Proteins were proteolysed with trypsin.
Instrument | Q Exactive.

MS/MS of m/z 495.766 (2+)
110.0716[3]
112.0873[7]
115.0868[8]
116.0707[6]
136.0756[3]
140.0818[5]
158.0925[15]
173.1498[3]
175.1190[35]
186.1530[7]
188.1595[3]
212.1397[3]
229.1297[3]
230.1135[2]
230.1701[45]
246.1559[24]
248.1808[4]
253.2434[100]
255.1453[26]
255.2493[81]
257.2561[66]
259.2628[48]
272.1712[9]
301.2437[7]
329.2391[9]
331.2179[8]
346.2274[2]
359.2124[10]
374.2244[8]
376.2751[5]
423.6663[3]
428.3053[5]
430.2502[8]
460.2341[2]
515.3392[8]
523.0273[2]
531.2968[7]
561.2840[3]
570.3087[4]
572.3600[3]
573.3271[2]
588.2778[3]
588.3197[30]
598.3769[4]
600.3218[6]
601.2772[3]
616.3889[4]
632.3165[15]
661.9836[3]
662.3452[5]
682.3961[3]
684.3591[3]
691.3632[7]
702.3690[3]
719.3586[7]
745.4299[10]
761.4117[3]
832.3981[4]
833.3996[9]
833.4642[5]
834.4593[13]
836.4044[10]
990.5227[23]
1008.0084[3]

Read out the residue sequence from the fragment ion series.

For the precursor at m/z 495.766 in charge state 2+, the neutral mass is 989.517 Da.

y series from the C-terminal end, starting value H2O + H+ (19.018):
y1 175.1190: +156.1012 = R
y2 272.1712: +97.0522 = P
y4 460.2341: +188.0629 = a gap that may be G + M, or S + T (this step gives no order)
y5 561.2840: +101.0499 = T
y6 632.3165: +71.0325 = A
Step from the last y ion to MH+: 358.21 = E with the terminal +229.16

b ions, from the N-terminus, starting at a proton (1.007):
b1 359.2124: +358.2051 = E with the terminal +229.16
b2 430.2502: +71.0378 = A
b3 531.2968: +101.0466 = T
b4 588.3197: +57.0229 = G
b5 719.3586: +131.0389 = M
Delta mass, final b ion to full peptide (MH+ minus water): 253.16 = a gap that may be P + R (this step gives no order)

Peptide match [+229.1629]-EATGMPR; calc. mass 989.517 Da.

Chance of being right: 0.99
Ions assigned: 112.0873 (imm R-NH3), 158.0925 (y1-NH3), 175.1190 (y1), 230.1135 (internal ATG), 230.1701 (whole tag), 255.1453 (y2-NH3), 272.1712 (y2), 331.2179 (a1), 359.2124 (b1), 430.2502 (b2), 460.2341 (y4), 531.2968 (b3), 561.2840 (y5), 570.3087 (b4-H2O), 588.3197 (b4), 632.3165 (y6), 691.3632 (a5), 719.3586 (b5), 990.5227 (p)